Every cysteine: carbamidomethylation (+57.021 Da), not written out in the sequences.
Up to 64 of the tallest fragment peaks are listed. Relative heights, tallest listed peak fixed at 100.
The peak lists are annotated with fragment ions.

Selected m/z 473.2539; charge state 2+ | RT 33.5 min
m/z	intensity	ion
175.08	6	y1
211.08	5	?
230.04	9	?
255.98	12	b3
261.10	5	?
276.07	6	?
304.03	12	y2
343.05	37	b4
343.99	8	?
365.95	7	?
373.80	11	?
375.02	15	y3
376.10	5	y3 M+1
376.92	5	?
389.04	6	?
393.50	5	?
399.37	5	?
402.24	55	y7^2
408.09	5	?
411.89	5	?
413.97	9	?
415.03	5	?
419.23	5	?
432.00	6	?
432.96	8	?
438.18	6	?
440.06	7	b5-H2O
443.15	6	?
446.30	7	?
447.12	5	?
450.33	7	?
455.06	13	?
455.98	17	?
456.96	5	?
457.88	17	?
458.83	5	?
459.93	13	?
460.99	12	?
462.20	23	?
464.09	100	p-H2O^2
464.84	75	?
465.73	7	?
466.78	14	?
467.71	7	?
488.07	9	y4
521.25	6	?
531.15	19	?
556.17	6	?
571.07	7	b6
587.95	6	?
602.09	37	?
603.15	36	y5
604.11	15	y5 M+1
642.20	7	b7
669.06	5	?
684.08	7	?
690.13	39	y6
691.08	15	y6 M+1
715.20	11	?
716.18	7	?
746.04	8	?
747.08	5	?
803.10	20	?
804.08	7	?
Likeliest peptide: AALSDLAER
Certainty: near certain, 99%
Theoretical neutral mass: 944.4927 Da | Precursor mass error: +0.6 ppm | Share of listed intensity explained: 43% | Backbone bonds with an ion: 7 of 8 | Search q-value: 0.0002 | Order taken from the database: none

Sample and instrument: Proteins were subjected to digestion with trypsin. How were the ions fragmented? By CID. Fragments were measured at unit resolution, so match them within 0.5 m/z.